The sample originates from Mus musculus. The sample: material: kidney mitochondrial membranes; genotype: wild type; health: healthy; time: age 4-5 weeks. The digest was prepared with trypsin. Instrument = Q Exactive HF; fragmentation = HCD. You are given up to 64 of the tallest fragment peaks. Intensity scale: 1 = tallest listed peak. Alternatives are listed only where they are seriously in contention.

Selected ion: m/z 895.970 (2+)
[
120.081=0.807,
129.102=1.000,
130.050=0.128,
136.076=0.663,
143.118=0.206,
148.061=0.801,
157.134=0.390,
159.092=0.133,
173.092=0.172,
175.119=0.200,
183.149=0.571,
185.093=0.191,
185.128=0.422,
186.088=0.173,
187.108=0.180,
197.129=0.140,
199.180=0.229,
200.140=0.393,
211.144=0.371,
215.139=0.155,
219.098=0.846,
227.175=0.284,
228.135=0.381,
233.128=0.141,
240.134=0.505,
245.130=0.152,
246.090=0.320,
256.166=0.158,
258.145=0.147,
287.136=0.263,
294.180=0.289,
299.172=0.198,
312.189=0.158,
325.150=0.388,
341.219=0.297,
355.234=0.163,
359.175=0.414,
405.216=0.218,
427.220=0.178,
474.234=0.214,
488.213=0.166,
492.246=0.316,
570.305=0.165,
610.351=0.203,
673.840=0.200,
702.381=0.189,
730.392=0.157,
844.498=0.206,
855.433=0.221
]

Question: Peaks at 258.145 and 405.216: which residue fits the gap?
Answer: The step is 147.071; phenylalanine (F) has residue mass 147.068 and matches it.

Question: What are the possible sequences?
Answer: EKFSPLTANLMNLLAE 0.99

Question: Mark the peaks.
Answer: 219.098 -> y2, 120.081 -> imm. F, 148.061 -> y1, 240.134 -> b2-H2O, 359.175 -> int(NLM), 492.246 -> b4, 341.219 -> int(NLL), 287.136 -> int(TAN), 405.216 -> b3, 474.234 -> b4-H2O, 673.840 -> b12++, 299.172 -> int(ANL), 702.381 -> b6, 730.392 -> b13++, 258.145 -> b2, 130.050 -> y1-H2O

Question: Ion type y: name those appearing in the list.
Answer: y1 and y2.

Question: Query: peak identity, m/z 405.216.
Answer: The peak at m/z 405.216 is b3: the first 3 residues (EKF), charge 1+.

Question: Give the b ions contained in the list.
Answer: b2, b3, b4, b6, b12 and b13.